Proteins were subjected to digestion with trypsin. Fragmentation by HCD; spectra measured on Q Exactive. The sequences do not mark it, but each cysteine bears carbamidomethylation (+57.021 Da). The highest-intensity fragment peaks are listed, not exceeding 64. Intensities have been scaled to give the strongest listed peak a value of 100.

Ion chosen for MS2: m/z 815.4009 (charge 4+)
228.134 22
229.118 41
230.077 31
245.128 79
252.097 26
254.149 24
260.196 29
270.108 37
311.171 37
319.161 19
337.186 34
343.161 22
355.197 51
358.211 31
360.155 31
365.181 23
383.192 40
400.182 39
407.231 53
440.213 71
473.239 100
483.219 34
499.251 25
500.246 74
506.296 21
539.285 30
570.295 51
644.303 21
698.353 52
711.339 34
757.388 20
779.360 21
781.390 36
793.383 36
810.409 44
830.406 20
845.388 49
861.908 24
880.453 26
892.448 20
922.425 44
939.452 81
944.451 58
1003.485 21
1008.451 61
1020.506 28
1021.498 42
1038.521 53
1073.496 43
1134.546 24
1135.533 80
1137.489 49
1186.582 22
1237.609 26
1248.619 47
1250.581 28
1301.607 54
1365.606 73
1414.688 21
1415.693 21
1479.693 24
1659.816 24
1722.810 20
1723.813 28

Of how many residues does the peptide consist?
It contains 28 residues.

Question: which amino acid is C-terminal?
Lysine [K].

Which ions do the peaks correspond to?
260.196 is y2, 407.231 is y3, 570.295 is y4, 698.353 is y5, 845.388 is y6, 1008.451 is y7, 1137.489 is y8, 1250.581 is y9, 1365.606 is y10, 1722.810 is y13, 861.908 is y13^2+, 500.246 is b5, 711.339 is b7, 810.409 is b8, 939.452 is b9, 1038.521 is b10, 506.296 is y4-CH4SO, 781.390 is y6-CH4SO, 944.451 is y7-CH4SO, 1073.496 is y8-CH4SO, 1186.582 is y9-CH4SO, 1301.607 is y10-CH4SO, 1414.688 is y11-CH4SO, 254.149 is b3-H2O, 483.219 is b5-NH3, 793.383 is b8-NH3, 922.425 is b9-NH3, 1020.506 is b10-H2O, 1021.498 is b10-NH3, 228.134 is internal LN, 229.118 is internal VE, 230.077 is internal ND, 245.128 is internal PF, 311.171 is internal PNV, 343.161 is internal NVE, 358.211 is internal PFI, 360.155 is internal DPF, 400.182 is internal GIND, 440.213 is internal PNVE, 473.239 is internal DPFI, 539.285 is internal PNVEV, 1415.693 is y11-CH4SO M+1, 1723.813 is y13 M+1

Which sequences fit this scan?
- ASLNNPNVEVVGINDPFIDLEYM(ox)QYM(ox)LK	99%

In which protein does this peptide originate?
Glyceraldehyde-3-phosphate dehydrogenase (Cthe_0137, A3DBP9, Acetivibrio thermocellus), residues 20 to 47.

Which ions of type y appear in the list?
y2, y3, y4, y5, y6, y7, y8, y9, y10 and y13.

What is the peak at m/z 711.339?
The ion b7 accounts for m/z 711.339: the first 7 residues (ASLNNPN), charge 1+.

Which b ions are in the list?
b5, b7, b8, b9 and b10.